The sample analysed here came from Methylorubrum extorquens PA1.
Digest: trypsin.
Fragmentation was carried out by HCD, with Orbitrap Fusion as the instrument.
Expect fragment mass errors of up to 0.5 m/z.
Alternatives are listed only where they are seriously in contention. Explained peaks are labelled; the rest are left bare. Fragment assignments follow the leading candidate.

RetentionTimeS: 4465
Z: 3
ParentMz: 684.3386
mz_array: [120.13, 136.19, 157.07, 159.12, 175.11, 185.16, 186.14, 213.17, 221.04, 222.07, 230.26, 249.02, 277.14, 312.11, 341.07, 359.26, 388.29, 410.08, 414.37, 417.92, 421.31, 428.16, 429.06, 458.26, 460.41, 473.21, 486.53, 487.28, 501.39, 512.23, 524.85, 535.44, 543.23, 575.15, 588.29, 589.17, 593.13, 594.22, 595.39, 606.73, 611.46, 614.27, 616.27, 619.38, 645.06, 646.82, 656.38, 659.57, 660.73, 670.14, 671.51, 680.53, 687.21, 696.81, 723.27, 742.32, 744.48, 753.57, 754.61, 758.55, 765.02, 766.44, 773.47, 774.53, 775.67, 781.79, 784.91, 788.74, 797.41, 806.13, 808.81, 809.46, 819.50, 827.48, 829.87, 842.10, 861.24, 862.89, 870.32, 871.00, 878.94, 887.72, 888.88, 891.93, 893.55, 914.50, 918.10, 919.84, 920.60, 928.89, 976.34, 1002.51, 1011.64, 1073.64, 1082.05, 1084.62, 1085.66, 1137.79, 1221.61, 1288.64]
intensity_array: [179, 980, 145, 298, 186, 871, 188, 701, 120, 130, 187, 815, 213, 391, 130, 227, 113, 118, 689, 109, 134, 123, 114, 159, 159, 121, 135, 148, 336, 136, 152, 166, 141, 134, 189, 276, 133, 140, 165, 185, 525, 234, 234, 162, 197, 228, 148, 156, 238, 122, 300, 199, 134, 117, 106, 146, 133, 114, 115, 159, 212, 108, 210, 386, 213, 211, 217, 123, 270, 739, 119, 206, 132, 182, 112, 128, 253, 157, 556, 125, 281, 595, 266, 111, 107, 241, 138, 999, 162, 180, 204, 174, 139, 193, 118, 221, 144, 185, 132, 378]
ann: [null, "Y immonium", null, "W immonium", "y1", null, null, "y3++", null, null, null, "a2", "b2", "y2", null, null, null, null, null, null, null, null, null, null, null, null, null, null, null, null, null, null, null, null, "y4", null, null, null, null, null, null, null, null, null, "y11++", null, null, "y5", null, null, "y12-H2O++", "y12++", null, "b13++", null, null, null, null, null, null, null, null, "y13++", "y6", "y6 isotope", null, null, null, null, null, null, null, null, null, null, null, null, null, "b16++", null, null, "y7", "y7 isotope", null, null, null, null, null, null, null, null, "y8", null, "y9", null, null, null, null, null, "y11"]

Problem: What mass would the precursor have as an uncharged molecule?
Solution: (m/z − 1.00728) × 3 = 2049.994 Da.

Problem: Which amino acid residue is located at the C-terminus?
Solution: That is arginine (R).

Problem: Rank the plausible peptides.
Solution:
1. IYGTAWASQADLDAYLHR	confident

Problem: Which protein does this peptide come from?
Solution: Threonine--tRNA ligase (thrS, A0A2N9AS65), residues 218 to 235.

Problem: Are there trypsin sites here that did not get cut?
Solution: No.

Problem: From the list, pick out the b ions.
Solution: b2, b13 and b16.

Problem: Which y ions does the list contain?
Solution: y1, y2, y3, y4, y5, y6, y7, y8, y9, y11, y12 and y13.